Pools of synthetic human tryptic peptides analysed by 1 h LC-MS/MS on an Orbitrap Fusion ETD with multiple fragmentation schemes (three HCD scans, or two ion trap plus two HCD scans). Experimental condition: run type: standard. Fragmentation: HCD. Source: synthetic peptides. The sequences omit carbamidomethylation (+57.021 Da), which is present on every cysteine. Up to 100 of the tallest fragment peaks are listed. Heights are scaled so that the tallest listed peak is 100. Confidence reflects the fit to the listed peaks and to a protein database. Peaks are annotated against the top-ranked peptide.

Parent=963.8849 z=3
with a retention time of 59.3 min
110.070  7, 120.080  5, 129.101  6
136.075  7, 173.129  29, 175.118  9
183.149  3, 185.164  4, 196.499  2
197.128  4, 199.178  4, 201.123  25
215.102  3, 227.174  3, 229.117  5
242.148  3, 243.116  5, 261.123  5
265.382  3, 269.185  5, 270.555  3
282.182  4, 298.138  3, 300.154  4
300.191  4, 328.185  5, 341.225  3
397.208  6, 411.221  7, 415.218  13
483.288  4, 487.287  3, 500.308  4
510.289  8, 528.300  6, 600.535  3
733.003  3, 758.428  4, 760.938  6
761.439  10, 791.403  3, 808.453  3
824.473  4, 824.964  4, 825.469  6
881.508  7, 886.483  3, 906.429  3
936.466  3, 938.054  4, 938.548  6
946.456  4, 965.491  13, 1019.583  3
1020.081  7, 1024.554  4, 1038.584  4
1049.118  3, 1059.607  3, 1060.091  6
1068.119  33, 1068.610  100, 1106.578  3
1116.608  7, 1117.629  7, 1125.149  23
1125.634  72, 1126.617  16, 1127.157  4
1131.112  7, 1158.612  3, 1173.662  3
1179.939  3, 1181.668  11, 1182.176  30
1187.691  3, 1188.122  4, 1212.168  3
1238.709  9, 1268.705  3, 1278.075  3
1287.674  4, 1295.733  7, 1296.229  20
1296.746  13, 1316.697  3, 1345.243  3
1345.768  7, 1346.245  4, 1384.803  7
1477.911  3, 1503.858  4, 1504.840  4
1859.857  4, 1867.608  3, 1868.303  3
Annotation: {"175.118": "y1+", "758.428": "y6+", "760.938": "y13++", "824.964": "y14++", "881.508": "y15++", "938.054": "y16++", "1019.583": "y17++", "1068.119": "y18++", "1125.149": "y19++", "1181.668": "y20++", "1295.733": "y22++", "1345.243": "y23++", "201.123": "b2+", "300.191": "b3+", "415.218": "b4+", "528.300": "b5+", "1503.858": "y13-NH3+", "1059.607": "y18-NH3++", "1116.608": "y19-NH3++", "282.182": "b3-H2O+", "397.208": "b4-H2O+", "510.289": "b5-H2O+", "173.129": "a2+", "500.308": "a5+", "328.185": "LVD internal", "487.287": "PYLL internal", "110.070": "immonium H", "120.080": "immonium F", "136.075": "immonium Y", "761.439": "y13++ 13C", "825.469": "y14++ 13C", "938.548": "y16++ 13C", "1020.081": "y17++ 13C", "1182.176": "y20++ 13C", "1296.229": "y22++ 13C"}
Putative peptide: SLVDLLNPYLLQPRPALVEVHFLSR (secure, 99%)
Elemental formula: C135H217N35O35; Calculated monoisotopic mass: 2888.6276 Da; Error: +1.8 ppm; Share of listed intensity explained: 43%; Bonds covered: 13 of 24; Order taken from the database: S1-L2, P13-E19, V20-S24